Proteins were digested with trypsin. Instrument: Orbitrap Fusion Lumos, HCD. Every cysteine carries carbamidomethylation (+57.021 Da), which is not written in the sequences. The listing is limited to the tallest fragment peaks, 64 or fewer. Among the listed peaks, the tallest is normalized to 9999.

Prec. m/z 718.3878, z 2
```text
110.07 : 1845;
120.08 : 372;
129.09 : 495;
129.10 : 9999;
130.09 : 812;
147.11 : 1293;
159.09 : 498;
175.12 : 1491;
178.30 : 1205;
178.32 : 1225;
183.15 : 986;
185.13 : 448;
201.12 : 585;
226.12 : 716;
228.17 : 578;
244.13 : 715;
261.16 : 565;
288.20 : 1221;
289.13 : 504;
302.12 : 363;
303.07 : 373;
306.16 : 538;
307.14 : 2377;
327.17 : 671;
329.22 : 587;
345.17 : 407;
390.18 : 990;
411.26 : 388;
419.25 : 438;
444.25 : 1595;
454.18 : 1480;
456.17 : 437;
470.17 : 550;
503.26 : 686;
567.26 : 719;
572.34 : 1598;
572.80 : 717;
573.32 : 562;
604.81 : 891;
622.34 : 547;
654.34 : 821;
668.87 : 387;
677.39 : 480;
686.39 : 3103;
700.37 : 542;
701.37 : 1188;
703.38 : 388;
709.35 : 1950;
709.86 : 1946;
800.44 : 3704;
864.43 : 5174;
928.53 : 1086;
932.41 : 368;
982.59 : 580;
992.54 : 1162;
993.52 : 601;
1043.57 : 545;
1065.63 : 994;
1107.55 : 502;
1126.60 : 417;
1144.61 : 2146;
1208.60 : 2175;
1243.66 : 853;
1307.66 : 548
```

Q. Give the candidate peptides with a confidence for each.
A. KVTDKPSLLM[Oxidation]CK - very strong

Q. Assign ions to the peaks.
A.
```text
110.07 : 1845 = none;
120.08 : 372 = none;
129.09 : 495 = none;
129.10 : 9999 = y1-H2O;
130.09 : 812 = y1-NH3;
147.11 : 1293 = y1;
159.09 : 498 = none;
175.12 : 1491 = none;
178.30 : 1205 = none;
178.32 : 1225 = none;
183.15 : 986 = none;
185.13 : 448 = none;
201.12 : 585 = none;
226.12 : 716 = none;
228.17 : 578 = b2;
244.13 : 715 = none;
261.16 : 565 = none;
288.20 : 1221 = none;
289.13 : 504 = y2-H2O;
302.12 : 363 = none;
303.07 : 373 = none;
306.16 : 538 = none;
307.14 : 2377 = y2;
327.17 : 671 = none;
329.22 : 587 = b3;
345.17 : 407 = none;
390.18 : 990 = y3-CH4SO;
411.26 : 388 = internal PSLL;
419.25 : 438 = none;
444.25 : 1595 = b4;
454.18 : 1480 = y3;
456.17 : 437 = none;
470.17 : 550 = none;
503.26 : 686 = y4-CH4SO;
567.26 : 719 = y4;
572.34 : 1598 = b5;
572.80 : 717 = y10-CH4SO++;
573.32 : 562 = none;
604.81 : 891 = y10++;
622.34 : 547 = y11-CH4SO++;
654.34 : 821 = y11++;
668.87 : 387 = none;
677.39 : 480 = none;
686.39 : 3103 = prec-CH4SO++;
700.37 : 542 = none;
701.37 : 1188 = none;
703.38 : 388 = y6-CH4SO;
709.35 : 1950 = none;
709.86 : 1946 = none;
800.44 : 3704 = y7-CH4SO;
864.43 : 5174 = y7;
928.53 : 1086 = y8-CH4SO;
932.41 : 368 = none;
982.59 : 580 = b9;
992.54 : 1162 = y8;
993.52 : 601 = none;
1043.57 : 545 = none;
1065.63 : 994 = b10-CH4SO;
1107.55 : 502 = y9;
1126.60 : 417 = none;
1144.61 : 2146 = none;
1208.60 : 2175 = y10;
1243.66 : 853 = none;
1307.66 : 548 = y11
```

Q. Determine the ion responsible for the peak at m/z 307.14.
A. The peak at m/z 307.14 is assigned to y2, which represents the last 2 residues (CK), charge 1+.